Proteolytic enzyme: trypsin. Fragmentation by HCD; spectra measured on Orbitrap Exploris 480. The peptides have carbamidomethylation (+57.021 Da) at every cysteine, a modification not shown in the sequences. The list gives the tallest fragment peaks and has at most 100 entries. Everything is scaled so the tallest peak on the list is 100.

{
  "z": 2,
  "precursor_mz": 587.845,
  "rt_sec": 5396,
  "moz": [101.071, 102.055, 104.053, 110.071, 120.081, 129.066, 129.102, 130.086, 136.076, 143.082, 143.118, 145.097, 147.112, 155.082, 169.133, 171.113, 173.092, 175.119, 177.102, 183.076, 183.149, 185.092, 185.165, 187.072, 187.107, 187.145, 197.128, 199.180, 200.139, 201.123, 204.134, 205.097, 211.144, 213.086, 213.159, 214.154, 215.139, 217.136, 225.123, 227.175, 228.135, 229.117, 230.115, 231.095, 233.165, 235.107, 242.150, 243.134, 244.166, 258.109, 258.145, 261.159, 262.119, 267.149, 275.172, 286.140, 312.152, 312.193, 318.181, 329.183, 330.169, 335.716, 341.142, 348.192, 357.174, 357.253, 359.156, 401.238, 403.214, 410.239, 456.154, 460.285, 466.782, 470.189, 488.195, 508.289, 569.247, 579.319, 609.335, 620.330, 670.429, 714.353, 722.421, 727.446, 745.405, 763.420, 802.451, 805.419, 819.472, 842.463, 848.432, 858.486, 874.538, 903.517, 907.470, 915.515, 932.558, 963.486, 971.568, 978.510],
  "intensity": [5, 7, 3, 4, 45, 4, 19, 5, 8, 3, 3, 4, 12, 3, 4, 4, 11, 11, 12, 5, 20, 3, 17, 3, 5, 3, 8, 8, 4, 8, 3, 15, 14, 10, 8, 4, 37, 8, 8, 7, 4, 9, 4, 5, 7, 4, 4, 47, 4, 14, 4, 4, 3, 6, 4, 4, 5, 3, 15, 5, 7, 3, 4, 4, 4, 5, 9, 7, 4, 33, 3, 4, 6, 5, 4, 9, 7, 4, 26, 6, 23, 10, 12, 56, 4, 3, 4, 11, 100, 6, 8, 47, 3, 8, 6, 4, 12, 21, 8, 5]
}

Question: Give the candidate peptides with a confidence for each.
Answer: ELLPLTGYIR
Estimated confidence: confident
Could also be: none found

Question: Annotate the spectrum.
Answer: 102.055 is a1 | 136.076 is Imm-Y | 175.119 is y1 | 215.139 is a2 | 225.123 is b2-H2O | 243.134 is b2 | 312.193 is int. PLT | 401.238 is y7-H2O²⁺ | 410.239 is y7²⁺ | 466.782 is y8²⁺ | 508.289 is y4 | 609.335 is y5 | 722.421 is y6 | 802.451 is y7-NH3 | 819.472 is y7 | 932.558 is y8
Probable second peptide in the scan: GFIMGPILATR [z=2] - 205.097 is b2 | 318.181 is b3 | 460.285 is y4 | 670.429 is y6 | 727.446 is y7 | 858.486 is y8 | 971.568 is y9